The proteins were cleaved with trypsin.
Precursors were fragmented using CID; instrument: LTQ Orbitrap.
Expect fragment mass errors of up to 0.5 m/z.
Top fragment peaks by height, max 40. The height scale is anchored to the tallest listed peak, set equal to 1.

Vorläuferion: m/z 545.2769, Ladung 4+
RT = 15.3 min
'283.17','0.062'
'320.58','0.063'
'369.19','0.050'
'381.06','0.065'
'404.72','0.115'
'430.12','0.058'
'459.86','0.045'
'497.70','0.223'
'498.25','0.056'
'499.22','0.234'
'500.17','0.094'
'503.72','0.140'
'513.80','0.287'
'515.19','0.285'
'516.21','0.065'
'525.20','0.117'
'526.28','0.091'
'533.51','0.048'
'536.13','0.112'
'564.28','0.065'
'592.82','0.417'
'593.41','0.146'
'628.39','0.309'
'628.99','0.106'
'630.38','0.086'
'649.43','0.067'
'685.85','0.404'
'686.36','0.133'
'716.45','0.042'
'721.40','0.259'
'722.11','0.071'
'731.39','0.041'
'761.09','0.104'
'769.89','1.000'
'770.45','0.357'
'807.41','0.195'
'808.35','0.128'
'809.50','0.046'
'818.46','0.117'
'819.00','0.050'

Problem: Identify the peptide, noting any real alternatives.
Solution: {"RDGTLPPADAGERPDQEVVR": 0.99}

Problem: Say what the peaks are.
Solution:
mz,ion
369.19,b7++
404.72,b8++
430.12,b4
497.70,b10++
513.80,y14+++
525.20,b5-H2O
564.28,y9++
592.82,y10++
628.39,y11++
630.38,y5
685.85,y12++
721.40,y13++
761.09,y14-H2O++
769.89,y14++
818.46,y15++

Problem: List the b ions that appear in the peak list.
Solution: b4, b7, b8 and b10.

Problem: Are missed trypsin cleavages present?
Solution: 1, C-terminal to R1.

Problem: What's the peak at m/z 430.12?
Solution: The signal at m/z 430.12 corresponds to b4, namely the first 4 residues (RDGT), charge 1+.